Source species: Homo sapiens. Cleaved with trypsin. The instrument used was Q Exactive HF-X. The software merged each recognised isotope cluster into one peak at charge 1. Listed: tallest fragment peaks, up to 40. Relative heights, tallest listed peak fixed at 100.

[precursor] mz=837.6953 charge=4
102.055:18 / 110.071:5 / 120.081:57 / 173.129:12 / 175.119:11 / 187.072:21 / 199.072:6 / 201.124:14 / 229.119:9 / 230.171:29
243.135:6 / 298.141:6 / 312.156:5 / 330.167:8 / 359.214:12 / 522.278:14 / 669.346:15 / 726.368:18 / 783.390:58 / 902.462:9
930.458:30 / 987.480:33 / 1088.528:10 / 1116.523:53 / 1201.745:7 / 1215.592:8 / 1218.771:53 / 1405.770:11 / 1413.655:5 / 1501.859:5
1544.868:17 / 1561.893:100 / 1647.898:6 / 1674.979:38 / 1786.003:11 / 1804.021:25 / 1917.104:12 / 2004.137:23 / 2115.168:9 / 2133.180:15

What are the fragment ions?
175.119 = y1, 1218.771 = y6, 1561.893 = y9, 1674.979 = y10, 1804.021 = y11, 1917.104 = y12, 2004.137 = y13, 2133.180 = y14, 359.214 = b1, 522.278 = b2, 669.346 = b3, 726.368 = b4, 783.390 = b5, 930.458 = b6, 987.480 = b7, 1116.523 = b8, 1215.592 = b9, 1201.745 = y6-NH3, 1544.868 = y9-NH3, 1786.003 = y11-H2O, 2115.168 = y14-H2O, 1413.655 = b11-H2O, 902.462 = a6, 1088.528 = a8, 173.129 = int(SI-CO), 187.072 = int(GE), 201.124 = int(SI), 229.119 = int(EV), 243.135 = int(IE), 312.156 = int(ESI-H2O), 330.167 = int(ESI), 102.055 = E immonium, 120.081 = F immonium, 230.171 = intact tag

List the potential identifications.
1. [TMT6plex]-EYFGGFGEVESIELPMDNK[TMT6plex]TNK[TMT6plex]R, near certain, 99%

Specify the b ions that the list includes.
b1, b2, b3, b4, b5, b6, b7, b8 and b9.

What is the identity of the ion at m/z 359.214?
The ion b1 gives the peak at m/z 359.214; it corresponds to the first residue (E), charge 1+.

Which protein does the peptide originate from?
Heterogeneous nuclear ribonucleoprotein D0 (HNRNPD, Q14103), residues 200 to 222.

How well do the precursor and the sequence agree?
Calculated m/z 837.6942 implies an error of +1.3 ppm.